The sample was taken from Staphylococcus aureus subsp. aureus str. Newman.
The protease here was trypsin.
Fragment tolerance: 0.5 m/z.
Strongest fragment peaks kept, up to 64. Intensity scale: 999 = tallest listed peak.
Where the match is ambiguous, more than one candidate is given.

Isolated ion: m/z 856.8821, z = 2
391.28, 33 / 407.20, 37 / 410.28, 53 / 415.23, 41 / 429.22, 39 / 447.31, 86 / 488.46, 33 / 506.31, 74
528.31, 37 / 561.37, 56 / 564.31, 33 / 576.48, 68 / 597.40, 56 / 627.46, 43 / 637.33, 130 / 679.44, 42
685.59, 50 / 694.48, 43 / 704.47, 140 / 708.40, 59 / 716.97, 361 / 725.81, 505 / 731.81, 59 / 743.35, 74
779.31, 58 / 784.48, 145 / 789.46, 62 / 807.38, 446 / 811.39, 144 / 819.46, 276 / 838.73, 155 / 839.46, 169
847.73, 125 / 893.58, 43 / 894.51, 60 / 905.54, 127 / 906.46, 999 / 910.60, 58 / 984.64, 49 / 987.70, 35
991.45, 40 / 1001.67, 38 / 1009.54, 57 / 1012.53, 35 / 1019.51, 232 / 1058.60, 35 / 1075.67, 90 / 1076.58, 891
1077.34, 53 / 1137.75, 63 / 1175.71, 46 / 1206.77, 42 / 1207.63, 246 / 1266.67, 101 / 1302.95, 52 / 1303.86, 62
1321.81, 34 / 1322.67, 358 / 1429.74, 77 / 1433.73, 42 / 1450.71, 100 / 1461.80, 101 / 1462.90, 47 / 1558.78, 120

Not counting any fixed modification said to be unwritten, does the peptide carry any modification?
Yes, a heavy SILAC label on K14.

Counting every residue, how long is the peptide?
14 residues long.

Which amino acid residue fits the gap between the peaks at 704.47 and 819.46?
They sit 114.99 apart, and that matches aspartate (D) (residue mass 115.03).

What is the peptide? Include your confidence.
1) VYQDMGLSDQEYEK[+8.0142], 0.99

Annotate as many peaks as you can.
{"906.46": "y7+", "1076.58": "y9+", "725.81": "y12++", "807.38": "b7+ or y13++", "716.97": "y12-H2O++", "1322.67": "y11+", "819.46": "y6+", "1207.63": "y10+", "1019.51": "y8+", "704.47": "y5+", "637.33": "b5+", "847.73": "p-H2O++", "1558.78": "b13+", "1266.67": "b11+", "1450.71": "y12+", "447.31": "y3+", "1429.74": "b12+", "506.31": "b4+", "576.48": "y4+", "789.46": "b7-H2O+", "894.51": "b8+", "1009.54": "b9+", "694.48": "b6+", "1433.73": "y12-NH3+", "991.45": "b9-H2O+", "429.22": "y3-H2O+", "1001.67": "y8-H2O+", "1058.60": "y9-H2O+", "391.28": "b3+"}

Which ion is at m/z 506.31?
The peak at m/z 506.31 belongs to b4+, i.e. the first 4 residues (VYQD), charge 1+.